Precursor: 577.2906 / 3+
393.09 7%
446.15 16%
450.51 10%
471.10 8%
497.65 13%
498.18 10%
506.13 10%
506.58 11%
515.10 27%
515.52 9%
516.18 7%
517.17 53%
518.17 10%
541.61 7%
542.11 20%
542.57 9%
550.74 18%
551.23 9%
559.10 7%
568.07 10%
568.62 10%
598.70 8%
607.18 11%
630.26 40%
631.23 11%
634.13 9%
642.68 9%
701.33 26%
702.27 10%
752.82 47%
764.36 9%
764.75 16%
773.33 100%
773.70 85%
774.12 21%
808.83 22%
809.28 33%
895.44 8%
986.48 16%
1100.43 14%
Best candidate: LADENKNDEALAALDK
P(correct): 0.99
Monoisotopic mass: 1728.8530 Da
Precursor mass error: -1.8 ppm
Cleavages seen: 8 of 15
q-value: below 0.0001
Order not fixed by the main ion series: D3-N7, A13-K16
What each peak is:
393.09: b7(2+)
446.15: y4
450.51: b8(2+)
506.13: b9-18(2+)
515.10: b9(2+)
517.17: y5
518.17: y5 M+1
541.61: b10-18(2+)
550.74: b10(2+)
607.18: b11(2+)
630.26: y6
631.23: y6 M+1
642.68: b12(2+)
701.33: y7
702.27: y7 M+1
764.36: y14-18(2+)
773.33: y14(2+)
809.28: y15(2+)
1100.43: b10

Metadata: Biological source: Rhizobium cf. leguminosarum. Conditions of this sample: material: whole cell lysate; treatment: sulfoquinovose. Digestion: trypsin. Mass spectrometer: LTQ Orbitrap Elite. Fragmentation method: CID. Fragment masses are of low resolution, good to about 0.5 m/z.